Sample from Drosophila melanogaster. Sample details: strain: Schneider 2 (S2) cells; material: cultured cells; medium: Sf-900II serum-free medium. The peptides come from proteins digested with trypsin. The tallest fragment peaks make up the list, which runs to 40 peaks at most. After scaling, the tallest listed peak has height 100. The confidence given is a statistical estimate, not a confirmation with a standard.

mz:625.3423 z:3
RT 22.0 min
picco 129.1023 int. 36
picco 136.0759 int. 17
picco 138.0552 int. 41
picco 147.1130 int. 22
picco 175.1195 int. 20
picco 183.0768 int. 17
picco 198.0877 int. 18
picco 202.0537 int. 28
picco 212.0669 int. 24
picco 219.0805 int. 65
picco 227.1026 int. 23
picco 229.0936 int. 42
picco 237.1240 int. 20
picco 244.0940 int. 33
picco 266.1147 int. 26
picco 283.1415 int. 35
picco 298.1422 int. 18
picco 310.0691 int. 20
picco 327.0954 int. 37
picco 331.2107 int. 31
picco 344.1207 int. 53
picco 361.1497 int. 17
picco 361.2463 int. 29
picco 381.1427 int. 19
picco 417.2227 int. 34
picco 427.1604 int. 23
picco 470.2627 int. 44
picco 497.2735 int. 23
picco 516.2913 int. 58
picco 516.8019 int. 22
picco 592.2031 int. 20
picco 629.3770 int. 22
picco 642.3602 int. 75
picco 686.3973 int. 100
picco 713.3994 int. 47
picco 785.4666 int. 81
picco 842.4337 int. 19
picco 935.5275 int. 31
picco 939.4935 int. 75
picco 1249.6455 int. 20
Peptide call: KPAAEKPAAAPEAPVDVGR
Probability: 0.90
Modifications: none; Molecular formula: C82H136N24O26; Protein: AaRS-interacting multifunctional protein 1 (AIMP1, A1Z7K8); Protein's organism: Drosophila melanogaster; Stretches of unproven order: K1-E5, P7-A10, P14-D16, V17-G18
Explained peaks: 175.1195 (y1 +R) | 331.2107 (y3 +VG) | 642.3602 (y6 +PVD) | 713.3994 (y7 +A) | 842.4337 (y8 +E) | 939.4935 (y9 +P) | 1249.6455 (y13) | 497.2735 (b5) | 935.5275 (b10) | 516.8019 (b11++ +P) | 298.1422 (int APE)